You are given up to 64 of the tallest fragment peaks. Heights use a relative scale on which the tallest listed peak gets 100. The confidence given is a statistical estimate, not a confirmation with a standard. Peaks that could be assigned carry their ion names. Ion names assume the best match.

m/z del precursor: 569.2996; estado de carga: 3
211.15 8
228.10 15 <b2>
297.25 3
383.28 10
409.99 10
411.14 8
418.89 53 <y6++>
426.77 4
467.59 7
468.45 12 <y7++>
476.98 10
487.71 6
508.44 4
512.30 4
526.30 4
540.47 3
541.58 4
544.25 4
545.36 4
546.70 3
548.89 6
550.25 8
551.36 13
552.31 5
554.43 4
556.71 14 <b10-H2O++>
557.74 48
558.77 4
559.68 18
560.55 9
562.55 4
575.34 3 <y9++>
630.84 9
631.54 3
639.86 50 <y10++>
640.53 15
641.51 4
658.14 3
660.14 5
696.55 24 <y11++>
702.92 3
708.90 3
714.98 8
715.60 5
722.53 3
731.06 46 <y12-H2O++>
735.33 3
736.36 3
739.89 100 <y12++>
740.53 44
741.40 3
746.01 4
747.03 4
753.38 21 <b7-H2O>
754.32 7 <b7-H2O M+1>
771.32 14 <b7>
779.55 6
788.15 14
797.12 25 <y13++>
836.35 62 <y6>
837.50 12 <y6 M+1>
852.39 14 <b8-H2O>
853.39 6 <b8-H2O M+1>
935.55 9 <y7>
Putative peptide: LNSIETIVPYEYHK - almost certain
Modifications: none
Formula: C79H120N18O24
Calculated mass: 1704.8723 Da
Bond coverage: 7 of 13
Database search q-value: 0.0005
Protein match: Transmembrane 9 superfamily member (CGI_10008014, K1P7L5)

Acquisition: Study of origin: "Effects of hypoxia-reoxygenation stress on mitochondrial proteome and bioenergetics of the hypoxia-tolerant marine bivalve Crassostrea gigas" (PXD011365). This one is from Magallana gigas. The sample: material: gill mitochondria. The proteins underwent trypsin digestion. Tandem mass spectra were obtained by CID. Fragments were measured at unit resolution, so match them within 0.5 m/z.